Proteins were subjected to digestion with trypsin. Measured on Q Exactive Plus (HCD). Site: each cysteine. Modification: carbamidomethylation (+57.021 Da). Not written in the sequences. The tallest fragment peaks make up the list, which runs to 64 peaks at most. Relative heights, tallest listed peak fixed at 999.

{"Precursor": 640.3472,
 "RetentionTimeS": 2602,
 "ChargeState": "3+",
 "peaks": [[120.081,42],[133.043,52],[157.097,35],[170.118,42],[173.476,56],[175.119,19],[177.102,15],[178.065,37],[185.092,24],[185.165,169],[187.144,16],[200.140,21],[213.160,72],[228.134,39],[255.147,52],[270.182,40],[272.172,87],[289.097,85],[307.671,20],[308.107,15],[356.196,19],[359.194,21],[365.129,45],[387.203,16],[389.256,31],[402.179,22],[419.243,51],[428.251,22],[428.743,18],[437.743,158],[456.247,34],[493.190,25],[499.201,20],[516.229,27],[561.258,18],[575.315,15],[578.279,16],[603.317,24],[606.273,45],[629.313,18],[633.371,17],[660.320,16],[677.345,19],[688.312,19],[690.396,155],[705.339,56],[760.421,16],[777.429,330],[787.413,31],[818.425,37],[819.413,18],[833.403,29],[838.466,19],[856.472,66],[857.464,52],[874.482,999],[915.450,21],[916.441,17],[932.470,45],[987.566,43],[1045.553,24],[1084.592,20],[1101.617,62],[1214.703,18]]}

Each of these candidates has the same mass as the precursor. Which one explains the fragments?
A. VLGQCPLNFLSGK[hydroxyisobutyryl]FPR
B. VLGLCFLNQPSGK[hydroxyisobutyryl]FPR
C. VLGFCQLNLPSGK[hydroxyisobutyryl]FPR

Chosen: C (VLGFCQLNLPSGK[hydroxyisobutyryl]FPR). Matched fragment ions of the b and y series: 8 for A, 11 for B and 17 for C.

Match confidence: probable, 90%
Explained peaks:
- y1, 175.119
- y2, 272.172
- y3, 419.243
- y4, 633.371
- y5, 690.396
- y6, 777.429
- y7, 874.482
- y7^2, 437.743
- y8, 987.566
- y9, 1101.617
- y10, 1214.703
- b2, 213.160
- b3, 270.182
- b6, 705.339
- b7, 818.425
- b8, 932.470
- b9, 1045.553
- y2-NH3, 255.147
- y7-H2O, 856.472
- y7-H2O^2, 428.743
- y9-NH3, 1084.592
- b6-NH3, 688.312
- b8-NH3, 915.450
- a2, 185.165
- a6, 677.345
- int. PS-CO, 157.097
- int. PS, 185.092
- int. LN-CO, 200.140
- int. LN, 228.134
- int. CQ, 289.097
- int. FC, 308.107
- int. QLN, 356.196
- int. SGK[hydroxyisobutyryl], 359.194
- int. GFC, 365.129
- int. CQL, 402.179
- int. PSGK[hydroxyisobutyryl], 456.247
- int. GFCQ, 493.190
- int. CQLN, 516.229
- int. PSGK[hydroxyisobutyryl]F, 603.317
- immonium F, 120.081
- immonium C(cam), 133.043